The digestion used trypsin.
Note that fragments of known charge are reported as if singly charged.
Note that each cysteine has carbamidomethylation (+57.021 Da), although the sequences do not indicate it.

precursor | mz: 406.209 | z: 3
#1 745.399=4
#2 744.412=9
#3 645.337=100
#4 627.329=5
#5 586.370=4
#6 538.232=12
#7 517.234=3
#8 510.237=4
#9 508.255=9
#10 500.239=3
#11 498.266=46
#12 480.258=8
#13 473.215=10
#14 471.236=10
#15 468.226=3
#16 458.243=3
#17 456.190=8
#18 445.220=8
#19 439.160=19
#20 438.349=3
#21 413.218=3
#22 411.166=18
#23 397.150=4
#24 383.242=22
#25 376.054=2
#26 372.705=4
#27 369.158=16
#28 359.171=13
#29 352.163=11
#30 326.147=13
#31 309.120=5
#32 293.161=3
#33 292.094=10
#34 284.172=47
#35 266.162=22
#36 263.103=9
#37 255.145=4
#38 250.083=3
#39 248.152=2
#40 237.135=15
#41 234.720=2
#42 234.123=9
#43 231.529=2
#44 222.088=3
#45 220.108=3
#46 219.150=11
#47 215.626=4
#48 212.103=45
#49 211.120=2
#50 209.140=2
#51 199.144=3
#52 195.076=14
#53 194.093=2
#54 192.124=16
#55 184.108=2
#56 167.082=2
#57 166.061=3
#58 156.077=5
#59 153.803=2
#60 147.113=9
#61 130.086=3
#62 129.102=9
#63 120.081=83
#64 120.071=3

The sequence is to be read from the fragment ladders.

The precursor appears at m/z 406.209 with charge 3+; its neutral mass is 1215.605 Da.

y fragments, read from the C-terminus, starting with one water and one proton (19.018):
y1 147.113: +128.095 = K
y2 284.172: +137.059 = H
y3 383.242: +99.070 = V
y4 498.266: +115.024 = D
y5 645.337: +147.071 = F
y6 744.412: +99.075 = V
Delta mass, final y ion to intact peptide (MH+): 472.20 = a gap that this step does not resolve

b series, reading in from the N-terminus, initial value a proton (1.007):
b2 212.103: +211.096 = a gap that may be N + P (this step gives no order)
b3 326.147: +114.044 = N
b4 473.215: +147.068 = F

So far the sequence reads {211.096}NFVFDVHK, with masses in place of the unread parts.

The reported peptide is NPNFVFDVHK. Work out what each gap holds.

NP weighs 211.096, for the gap of 211.096.
Calculated mass 1215.604 Da; observed 1215.605 Da.

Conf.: 99%
Annotated peaks: 120.08 imm(F), 129.10 y1-H2O, 130.09 y1-NH3, 147.11 y1, 184.11 a2, 192.12 y3++, 194.09 b2-H2O, 195.08 b2-NH3, 209.14 internal-VH-CO, 212.10 b2, 237.14 internal-VH, 263.10 internal-FD, 266.16 y2-H2O, 284.17 y2, 309.12 b3-NH3, 326.15 b3, 352.16 internal-DVH, 359.17 internal-PNF, 372.71 y6++, 383.24 y3, 445.22 a4, 456.19 b4-NH3, 458.24 internal-PNFV, 473.22 b4, 480.26 y4-H2O, 498.27 y4, 508.26 internal-NFVF, 627.33 y5-H2O, 645.34 y5, 744.41 y6